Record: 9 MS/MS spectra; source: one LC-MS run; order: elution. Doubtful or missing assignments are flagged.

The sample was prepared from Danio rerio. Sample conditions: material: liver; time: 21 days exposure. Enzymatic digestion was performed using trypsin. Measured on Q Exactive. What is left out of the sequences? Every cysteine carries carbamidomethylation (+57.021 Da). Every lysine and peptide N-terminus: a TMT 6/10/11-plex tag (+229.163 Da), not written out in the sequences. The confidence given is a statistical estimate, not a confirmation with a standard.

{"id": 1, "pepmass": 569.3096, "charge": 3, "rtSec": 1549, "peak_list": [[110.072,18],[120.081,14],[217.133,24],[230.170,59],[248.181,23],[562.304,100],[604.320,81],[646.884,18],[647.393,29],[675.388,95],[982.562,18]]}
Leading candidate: STGSIVAQQPFGGAR via the M+1 peak
Probability: 0.60
Competing matches: something unlisted, 0.40
Peak assignments:
120.081	immonium F
230.170	whole tag
562.304	b4
604.320	y6
647.393	a5
675.388	b5

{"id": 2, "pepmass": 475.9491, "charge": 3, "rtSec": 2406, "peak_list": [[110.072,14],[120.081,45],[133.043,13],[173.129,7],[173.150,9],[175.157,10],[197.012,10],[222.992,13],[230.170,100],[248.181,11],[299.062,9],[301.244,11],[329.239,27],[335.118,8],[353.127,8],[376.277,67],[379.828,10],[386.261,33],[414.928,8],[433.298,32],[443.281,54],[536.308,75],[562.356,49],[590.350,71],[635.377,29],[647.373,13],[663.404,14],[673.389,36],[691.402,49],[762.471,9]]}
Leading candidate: VGGFTVVCK via the M+1 peak
Probability: 0.99
PTMs: only the fixed ones
Intensity explained: 80%
Protein's organism: Danio rerio
Order not shown by the fragments: none
Peak assignments:
120.081	immonium F
133.043	immonium C(cam)
230.170	whole tag
301.244	a1
329.239	b1
376.277	y1
386.261	b2
443.281	b3
536.308	y2
562.356	a4
590.350	b4
635.377	y3
663.404	a5
673.389	b5-H2O
691.402	b5

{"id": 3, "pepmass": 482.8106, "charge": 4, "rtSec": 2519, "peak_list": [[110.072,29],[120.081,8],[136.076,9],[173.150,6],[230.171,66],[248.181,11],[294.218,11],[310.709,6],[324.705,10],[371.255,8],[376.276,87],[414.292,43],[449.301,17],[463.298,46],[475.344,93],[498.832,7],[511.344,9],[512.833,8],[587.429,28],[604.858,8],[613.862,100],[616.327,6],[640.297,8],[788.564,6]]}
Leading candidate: KPGPSVSDLIVK via the M+1 peak
Probability: 0.99
PTMs: only the fixed ones
Intensity explained: 72%
Protein's organism: Danio rerio
Order not shown by the fragments: P2-G3, P4-S5, S7-D8
Peak assignments:
230.171	whole tag
294.218	b1(2+)
371.255	b3(2+)
376.276	y1
463.298	b5(2+)
475.344	y2
512.833	b6(2+)
587.429	b1
604.858	b8-H2O(2+)
613.862	b8(2+)

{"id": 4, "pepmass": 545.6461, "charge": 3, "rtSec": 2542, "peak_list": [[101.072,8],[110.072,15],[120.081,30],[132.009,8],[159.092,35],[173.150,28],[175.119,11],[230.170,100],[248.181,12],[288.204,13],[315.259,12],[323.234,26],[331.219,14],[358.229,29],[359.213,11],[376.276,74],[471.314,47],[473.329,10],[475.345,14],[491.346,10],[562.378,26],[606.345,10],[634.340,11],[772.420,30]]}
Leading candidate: QLWDTAQSVK via the M+1 peak
Probability: 0.99
PTMs: only the fixed ones
Intensity explained: 62%
Order not shown by the fragments: W3-D4, T5-Q7
Peak assignments:
101.072	immonium Q
159.092	immonium W
230.170	whole tag
358.229	b1
376.276	y1
471.314	b2
475.345	y2
562.378	y3
772.420	b4

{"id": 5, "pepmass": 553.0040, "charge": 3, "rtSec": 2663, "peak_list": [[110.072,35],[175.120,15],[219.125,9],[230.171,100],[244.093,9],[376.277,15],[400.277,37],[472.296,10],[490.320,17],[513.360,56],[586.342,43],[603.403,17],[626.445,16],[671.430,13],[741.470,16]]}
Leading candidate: GILLDQGQLNK
Probability: 0.99
PTMs: only the fixed ones
Intensity explained: 69%
Specificity: one end was not made by the enzyme
Order not shown by the fragments: G1-I2, Q6-Q8
Peak assignments:
230.171	whole tag
244.093	internal-DQ
376.277	y1
400.277	b2
490.320	y2
513.360	b3
603.403	y3
626.445	b4
741.470	b5

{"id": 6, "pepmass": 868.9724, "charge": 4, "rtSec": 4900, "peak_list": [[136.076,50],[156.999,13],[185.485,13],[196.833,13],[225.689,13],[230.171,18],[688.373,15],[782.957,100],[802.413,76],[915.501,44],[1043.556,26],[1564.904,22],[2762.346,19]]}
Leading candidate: ITDENLQSQTTGLYIPEYEEALKK via the M+2 peak
Probability: 0.55
Competing matches: ITDENLQSQ[+0.9840]TTGLYIPEYEEALKK via the M+1 peak, 0.05; something unlisted, 0.40
Peak assignments under the best match:
136.076	immonium Y
230.171	whole tag
688.373	b4
782.957	y9(2+)
802.413	b5
915.501	b6
1043.556	b7
1564.904	y9

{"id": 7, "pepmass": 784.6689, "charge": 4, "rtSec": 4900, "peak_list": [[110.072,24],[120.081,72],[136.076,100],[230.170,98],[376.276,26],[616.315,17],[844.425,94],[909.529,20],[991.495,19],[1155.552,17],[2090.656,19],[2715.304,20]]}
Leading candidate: GVDDLDFYIGDEAIDKPTYATK via the M+2 peak
Probability: 0.60
Competing matches: something unlisted, 0.40
Peak assignments:
120.081	immonium F
136.076	immonium Y
230.170	whole tag
376.276	y1
616.315	b4
844.425	b6
909.529	y6
991.495	b7

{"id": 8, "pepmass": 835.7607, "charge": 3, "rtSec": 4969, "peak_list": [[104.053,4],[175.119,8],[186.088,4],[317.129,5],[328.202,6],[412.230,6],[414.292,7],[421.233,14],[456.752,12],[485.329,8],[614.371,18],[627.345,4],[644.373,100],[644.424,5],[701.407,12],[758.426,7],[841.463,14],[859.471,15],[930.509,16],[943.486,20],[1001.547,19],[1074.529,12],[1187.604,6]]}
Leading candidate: AIAESGTAAMNAIMSPDPLSTAR via the M+1 peak
Probability: 0.98
PTMs: only the fixed ones
Intensity explained: 87%
Protein's organism: Danio rerio
Order not shown by the fragments: A1-I2, M10-A12, S15-D17, P18-A22
Peak assignments:
104.053	immonium M
175.119	y1
186.088	internal-NA
317.129	internal-AMN
414.292	b2
485.329	b3
614.371	b4
627.345	y6-NH3
644.373	y6
701.407	b5
758.426	b6
841.463	b7-H2O
859.471	b7
930.509	b8
943.486	y9
1001.547	b9
1074.529	y10
1187.604	y11

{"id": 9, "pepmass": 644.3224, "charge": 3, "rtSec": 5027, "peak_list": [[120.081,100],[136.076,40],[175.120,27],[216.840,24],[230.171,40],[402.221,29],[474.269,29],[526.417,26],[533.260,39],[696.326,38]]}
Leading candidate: GDMYFNTGDLILADR via the M+1 peak
Probability: 0.90
PTMs: only the fixed ones
Intensity explained: 87%
Protein's organism: Danio rerio
Order not shown by the fragments: G1-D2, F5-I11, L12-D14
Peak assignments:
120.081	immonium F
136.076	immonium Y
175.120	y1
230.171	whole tag
402.221	b2
474.269	y4
533.260	b3
696.326	b4